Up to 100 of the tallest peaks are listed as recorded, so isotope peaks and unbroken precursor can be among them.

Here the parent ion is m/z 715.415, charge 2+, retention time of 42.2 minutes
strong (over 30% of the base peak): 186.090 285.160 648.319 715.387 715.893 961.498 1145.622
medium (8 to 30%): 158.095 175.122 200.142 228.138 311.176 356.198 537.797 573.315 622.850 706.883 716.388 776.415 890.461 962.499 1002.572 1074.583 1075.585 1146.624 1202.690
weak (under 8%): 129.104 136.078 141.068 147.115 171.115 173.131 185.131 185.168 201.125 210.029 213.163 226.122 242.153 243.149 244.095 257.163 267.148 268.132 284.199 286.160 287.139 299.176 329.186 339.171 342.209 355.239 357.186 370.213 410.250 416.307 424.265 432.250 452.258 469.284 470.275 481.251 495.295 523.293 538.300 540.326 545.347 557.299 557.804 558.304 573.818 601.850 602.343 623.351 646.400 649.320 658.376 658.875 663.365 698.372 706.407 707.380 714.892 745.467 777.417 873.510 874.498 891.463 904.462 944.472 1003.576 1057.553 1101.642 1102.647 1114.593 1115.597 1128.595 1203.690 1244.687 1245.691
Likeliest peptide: [+57.0215]-GLTVEQVTELRK
Assignment confidence: tentative, 40%
Also possible: something else - tentative, 60%
Peak labels: 129.10 is y1-H2O+, 147.12 is y1+, 200.14 is a2+, 228.14 is b2+, 311.18 is b3-H2O+, 329.19 is b3+, 410.25 is b4-H2O+, 416.31 is y3+, 545.35 is y4+, 557.30 is b5+, 601.85 is y10++, 646.40 is y5+, 706.41 is precursor-H2O++, 745.47 is y6+, 1002.57 is y8+, 1003.58 is y8+ 13C, 1101.64 is y9+, 1102.65 is y9+ 13C, 1202.69 is y10+, 1203.69 is y10+ 13C

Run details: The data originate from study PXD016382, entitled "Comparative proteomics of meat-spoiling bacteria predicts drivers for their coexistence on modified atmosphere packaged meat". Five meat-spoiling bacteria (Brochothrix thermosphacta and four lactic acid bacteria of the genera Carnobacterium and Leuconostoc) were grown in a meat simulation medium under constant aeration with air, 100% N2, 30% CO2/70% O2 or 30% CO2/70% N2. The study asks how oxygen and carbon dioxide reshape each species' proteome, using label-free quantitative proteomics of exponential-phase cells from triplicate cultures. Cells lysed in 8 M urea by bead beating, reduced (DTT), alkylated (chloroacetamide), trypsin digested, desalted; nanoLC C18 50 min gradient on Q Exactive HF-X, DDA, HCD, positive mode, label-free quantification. Sample details: material: bacterial cells; medium: meat simulation medium; time: exponential growth phase. Digested with trypsin. Instrument: Q Exactive HF-X, HCD.